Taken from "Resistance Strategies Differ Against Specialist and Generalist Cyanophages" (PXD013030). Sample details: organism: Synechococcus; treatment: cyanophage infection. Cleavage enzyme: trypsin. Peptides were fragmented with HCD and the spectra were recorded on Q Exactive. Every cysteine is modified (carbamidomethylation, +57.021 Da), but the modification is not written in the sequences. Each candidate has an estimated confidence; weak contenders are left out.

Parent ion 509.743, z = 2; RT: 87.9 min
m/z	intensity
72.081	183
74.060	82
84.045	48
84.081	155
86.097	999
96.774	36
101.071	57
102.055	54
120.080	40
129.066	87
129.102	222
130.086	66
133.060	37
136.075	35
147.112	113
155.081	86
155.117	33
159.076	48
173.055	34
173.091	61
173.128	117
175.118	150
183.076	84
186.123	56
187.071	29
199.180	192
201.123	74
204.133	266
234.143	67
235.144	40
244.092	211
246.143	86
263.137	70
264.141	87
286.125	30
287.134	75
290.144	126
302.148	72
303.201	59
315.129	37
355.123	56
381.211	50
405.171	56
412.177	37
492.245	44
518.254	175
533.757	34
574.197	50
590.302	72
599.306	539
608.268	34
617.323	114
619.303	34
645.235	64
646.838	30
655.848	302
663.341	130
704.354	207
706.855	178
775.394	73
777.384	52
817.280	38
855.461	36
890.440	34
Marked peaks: 175.12 -> y1 +R | 290.14 -> y2 +D | 405.17 -> y3 +D | 518.25 -> y4 +L | 617.32 -> y5 +V | 704.35 -> y6 +S | 775.39 -> y7 +A | 129.07 -> b2 +AG | 244.09 -> b3 +D | 315.13 -> b4 +A | 599.31 -> y5-H2O | 101.07 -> a2 | 287.13 -> a4 | 159.08 -> internal AS | 173.06 -> internal GD | 187.07 -> internal DA | 72.08 -> imm V | 86.10 -> imm L/I
Best match: AGDASVLDDR
P(correct): 0.99
PTMs: none; Elemental formula: C40H67N13O18; Intensity explained: 47%; Peptide ends: one end was not made by the enzyme; Order not fixed by the main ion series: A1-G2